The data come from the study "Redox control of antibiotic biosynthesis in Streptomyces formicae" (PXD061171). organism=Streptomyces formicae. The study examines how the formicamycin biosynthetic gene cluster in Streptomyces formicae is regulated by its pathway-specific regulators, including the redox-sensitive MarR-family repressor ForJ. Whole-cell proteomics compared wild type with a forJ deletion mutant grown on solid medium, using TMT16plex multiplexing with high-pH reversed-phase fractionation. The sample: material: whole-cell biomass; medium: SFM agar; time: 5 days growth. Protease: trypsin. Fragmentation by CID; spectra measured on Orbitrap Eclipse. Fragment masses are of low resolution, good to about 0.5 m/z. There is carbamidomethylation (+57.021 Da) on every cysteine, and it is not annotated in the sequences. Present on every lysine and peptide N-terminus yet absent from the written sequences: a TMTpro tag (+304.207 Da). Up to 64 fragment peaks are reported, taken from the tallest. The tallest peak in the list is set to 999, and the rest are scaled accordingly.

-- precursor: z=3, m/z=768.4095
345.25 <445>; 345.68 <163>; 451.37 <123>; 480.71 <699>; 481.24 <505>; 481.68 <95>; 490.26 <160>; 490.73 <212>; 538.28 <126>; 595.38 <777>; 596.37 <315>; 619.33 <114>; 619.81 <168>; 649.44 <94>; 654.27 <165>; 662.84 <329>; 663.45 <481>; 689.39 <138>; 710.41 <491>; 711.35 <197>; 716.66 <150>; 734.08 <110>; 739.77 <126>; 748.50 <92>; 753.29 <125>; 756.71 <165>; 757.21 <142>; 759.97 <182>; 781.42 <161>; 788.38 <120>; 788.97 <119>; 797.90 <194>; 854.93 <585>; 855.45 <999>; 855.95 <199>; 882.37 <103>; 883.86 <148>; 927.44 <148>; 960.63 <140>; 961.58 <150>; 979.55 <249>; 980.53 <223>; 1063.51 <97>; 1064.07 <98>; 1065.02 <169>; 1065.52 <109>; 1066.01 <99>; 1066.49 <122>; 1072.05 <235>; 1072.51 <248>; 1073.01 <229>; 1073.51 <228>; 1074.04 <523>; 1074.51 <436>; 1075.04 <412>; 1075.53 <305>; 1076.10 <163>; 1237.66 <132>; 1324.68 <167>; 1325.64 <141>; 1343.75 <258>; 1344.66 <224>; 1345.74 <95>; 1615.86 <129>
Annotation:
345.25	b3(2+)
451.37	y1
480.71	b6(2+)
490.26	y7(2+)
538.28	y2
595.38	y3
596.37	y3 isotope
619.81	b8(2+)
662.84	b9(2+)
689.39	b3
710.41	y4
781.42	y5
788.38	b12-18(2+)
797.90	b12(2+)
854.93	b13(2+)
882.37	y6
883.86	b14(2+)
927.44	b15(2+)
960.63	b6
961.58	y7-18
979.55	y7
1066.49	y8
1237.66	b8
1324.68	b9
1325.64	b9 isotope
1343.75	y10
1344.66	y10 isotope
Interpretation: RIN[Deamidated]GVDYNSPTADGSK - secure, 98%
Mods: deamidation on N3
Formula: C86[13C]14H161N23[15N]4O34
Monoisotopic mass: 2302.2050 Da
Share of listed intensity explained: 45%
Order not fixed by the main ion series: R1-N3, G4-D6, Y7-N8